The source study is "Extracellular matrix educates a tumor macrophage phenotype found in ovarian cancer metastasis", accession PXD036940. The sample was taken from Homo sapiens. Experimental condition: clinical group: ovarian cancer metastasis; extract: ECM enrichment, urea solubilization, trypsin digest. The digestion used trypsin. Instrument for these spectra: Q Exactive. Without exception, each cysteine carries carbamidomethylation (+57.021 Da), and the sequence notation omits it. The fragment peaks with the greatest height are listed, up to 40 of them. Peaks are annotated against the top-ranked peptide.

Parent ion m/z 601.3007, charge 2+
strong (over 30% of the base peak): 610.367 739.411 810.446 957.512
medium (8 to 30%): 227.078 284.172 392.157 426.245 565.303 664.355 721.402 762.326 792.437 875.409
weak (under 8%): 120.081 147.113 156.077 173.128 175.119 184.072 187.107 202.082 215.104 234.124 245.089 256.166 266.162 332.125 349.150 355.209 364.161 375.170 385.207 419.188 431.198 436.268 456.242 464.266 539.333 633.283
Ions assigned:
y1: 147.113
y2: 284.172
y3: 355.209
y4: 426.245
y5: 539.333
y6: 610.367
y7: 739.411
y8: 810.446
y9: 957.512
b2: 245.089
b3: 392.157
y2-H2O: 266.162
y7-H2O: 721.402
y8-H2O: 792.437
b2-H2O: 227.078
a3: 364.161
internal ALA: 256.166
internal AEAL: 385.207
Imm-F: 120.081
Peptide matches:
* [+43.0058]-SNFAEALAAHK | probable
Modified residues: carbamylation on the N-terminus
Mass error: -1.6 ppm
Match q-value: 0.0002
Protein's organism: Homo sapiens
Observed mass: 1200.587 Da